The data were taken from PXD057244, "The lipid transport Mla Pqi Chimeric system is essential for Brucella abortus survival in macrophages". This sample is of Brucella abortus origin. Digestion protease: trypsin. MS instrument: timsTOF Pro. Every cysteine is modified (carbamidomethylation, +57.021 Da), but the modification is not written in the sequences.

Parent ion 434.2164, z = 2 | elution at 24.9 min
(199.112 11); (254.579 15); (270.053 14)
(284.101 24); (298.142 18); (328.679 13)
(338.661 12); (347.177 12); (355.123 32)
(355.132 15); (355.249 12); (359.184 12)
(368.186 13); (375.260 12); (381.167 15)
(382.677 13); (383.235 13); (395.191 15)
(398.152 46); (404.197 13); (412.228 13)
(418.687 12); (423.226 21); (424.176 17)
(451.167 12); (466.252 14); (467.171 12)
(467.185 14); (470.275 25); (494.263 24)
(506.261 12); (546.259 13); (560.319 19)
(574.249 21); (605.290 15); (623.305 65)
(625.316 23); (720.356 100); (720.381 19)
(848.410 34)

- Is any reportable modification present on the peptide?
  No modification to report.

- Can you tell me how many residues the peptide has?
  Residues: 7.

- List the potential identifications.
  1. FPEAFEK (almost certain)

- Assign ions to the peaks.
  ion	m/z
y_6	720.356
y_5	623.305
y_4	494.263
int PEAFE	574.249
y_3	423.226
int PEA	298.142
y_5-H2O	605.290

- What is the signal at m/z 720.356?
  The ion y_6 accounts for m/z 720.356: the last 6 residues (PEAFEK), charge 1+.

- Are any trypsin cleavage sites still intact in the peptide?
  No site was missed.

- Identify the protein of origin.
  Uroporphyrinogen decarboxylase (hemE, Q57AJ2), residues 168 to 174.